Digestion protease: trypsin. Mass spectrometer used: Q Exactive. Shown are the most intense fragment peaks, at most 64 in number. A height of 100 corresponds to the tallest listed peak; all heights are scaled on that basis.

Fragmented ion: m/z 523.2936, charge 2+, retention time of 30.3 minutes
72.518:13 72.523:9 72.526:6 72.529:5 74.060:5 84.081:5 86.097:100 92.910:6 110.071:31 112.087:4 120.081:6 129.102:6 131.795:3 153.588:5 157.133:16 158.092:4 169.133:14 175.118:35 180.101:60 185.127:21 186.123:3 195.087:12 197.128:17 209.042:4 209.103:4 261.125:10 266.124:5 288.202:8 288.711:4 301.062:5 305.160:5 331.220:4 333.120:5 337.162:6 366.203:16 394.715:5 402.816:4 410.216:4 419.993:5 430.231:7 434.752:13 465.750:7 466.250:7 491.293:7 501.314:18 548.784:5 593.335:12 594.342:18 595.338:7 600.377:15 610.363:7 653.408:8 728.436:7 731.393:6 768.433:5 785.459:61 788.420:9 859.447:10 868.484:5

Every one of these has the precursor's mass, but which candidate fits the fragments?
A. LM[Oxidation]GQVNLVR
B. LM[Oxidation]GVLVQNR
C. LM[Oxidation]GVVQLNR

A fits best. b and y ions matched in the spectrum: 6 for A, 4 for B and 4 for C.

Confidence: 0.99
Matched peaks: 175.118 -> y1+; 501.314 -> y4+; 600.377 -> y5+; 728.436 -> y6+; 785.459 -> y7+; 261.125 -> b2+; 158.092 -> y1-NH3+; 768.433 -> y7-NH3+; 197.128 -> b2-CH4SO+; 491.293 -> precursor-CH4SO++; 333.120 -> int M[Oxidation]GQ; 86.097 -> imm. L/I; 112.087 -> imm. R-NH3